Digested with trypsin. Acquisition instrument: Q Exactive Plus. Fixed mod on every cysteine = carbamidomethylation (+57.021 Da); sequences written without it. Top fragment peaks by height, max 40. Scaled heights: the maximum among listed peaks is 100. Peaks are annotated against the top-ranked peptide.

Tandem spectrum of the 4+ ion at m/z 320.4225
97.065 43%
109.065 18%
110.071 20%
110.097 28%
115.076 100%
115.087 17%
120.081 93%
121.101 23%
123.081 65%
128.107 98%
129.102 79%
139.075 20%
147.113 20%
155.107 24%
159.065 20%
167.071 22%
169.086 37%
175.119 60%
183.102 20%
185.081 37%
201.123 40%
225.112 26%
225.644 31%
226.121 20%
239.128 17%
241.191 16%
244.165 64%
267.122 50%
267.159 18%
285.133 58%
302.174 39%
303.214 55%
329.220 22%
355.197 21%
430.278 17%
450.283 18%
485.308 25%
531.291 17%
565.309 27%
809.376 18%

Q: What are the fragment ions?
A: 120.081 imm F, 175.119 y1+, 225.644 y3++, 303.214 y2+, 329.220 a3+, 450.283 y3+, 565.309 y4+, 809.376 y6+

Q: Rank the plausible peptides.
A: LKDIDEDFKR
Probability: 99%

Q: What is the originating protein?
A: Atlastin-2 (Atl2, Q6PA06), residues 313 to 322.

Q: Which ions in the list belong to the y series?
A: y1, y2, y3, y4 and y6.

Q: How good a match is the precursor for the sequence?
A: The expected m/z is 320.4227, making the error -0.5 ppm.